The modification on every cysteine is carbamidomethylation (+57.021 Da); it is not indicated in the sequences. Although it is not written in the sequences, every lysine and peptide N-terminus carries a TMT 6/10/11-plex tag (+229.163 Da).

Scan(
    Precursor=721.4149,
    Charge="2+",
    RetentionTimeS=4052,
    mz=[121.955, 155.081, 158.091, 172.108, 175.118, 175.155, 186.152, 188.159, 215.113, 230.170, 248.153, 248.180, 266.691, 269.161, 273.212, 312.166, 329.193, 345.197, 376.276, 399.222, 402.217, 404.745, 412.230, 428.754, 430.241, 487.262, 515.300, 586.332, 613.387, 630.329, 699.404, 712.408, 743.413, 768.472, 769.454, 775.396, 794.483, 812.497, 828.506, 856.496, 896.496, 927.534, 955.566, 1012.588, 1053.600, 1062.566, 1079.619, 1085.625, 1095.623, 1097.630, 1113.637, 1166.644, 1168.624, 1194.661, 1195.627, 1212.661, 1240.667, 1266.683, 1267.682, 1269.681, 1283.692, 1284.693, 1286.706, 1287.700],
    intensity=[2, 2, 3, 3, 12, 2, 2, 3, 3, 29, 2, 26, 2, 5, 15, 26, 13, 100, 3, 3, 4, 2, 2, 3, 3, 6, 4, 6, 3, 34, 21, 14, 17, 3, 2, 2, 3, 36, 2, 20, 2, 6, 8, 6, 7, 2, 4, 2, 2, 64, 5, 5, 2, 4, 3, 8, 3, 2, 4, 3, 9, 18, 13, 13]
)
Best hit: N(+0.98)GIDILVGTPGR
P(correct): 0.99
Calculated monoisotopic mass: 1440.8139 Da
Error: +0.9 ppm
Backbone bonds with an ion: 10 of 11
Measured neutral mass: 1440.815 Da
Stretches of unproven order: P10-G11
Assigned peaks: b1 345.20; y11 1097.63; y8 812.50; b4 630.33; cleaved tag 230.17; y3-NH3 312.17; b6 856.50; b5 743.41; precursor-H2O++ 712.41; y3 329.19; y1 175.12; b7 955.57; b8 1012.59; y5 487.26; y9 927.53; y6 586.33; b9 1113.64; y11-H2O 1079.62; b2 402.22; b3 515.30; int GIDI 399.22; y4 430.24; y2-NH3 215.11; y1-NH3 158.09; y8-H2O 794.48; a6 828.51; y4-H2O 412.23; b9-H2O 1095.62; int PG 155.08

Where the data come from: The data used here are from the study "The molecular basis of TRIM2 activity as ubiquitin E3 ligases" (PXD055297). Species in the dataset: Homo sapiens and Mus musculus. The sample: method: TMT isobaric labelling, high pH reversed-phase fractionation, nanoLC-MS/MS DDA; fraction: fraction 10. The proteins had been digested by trypsin. Fragmentation by HCD.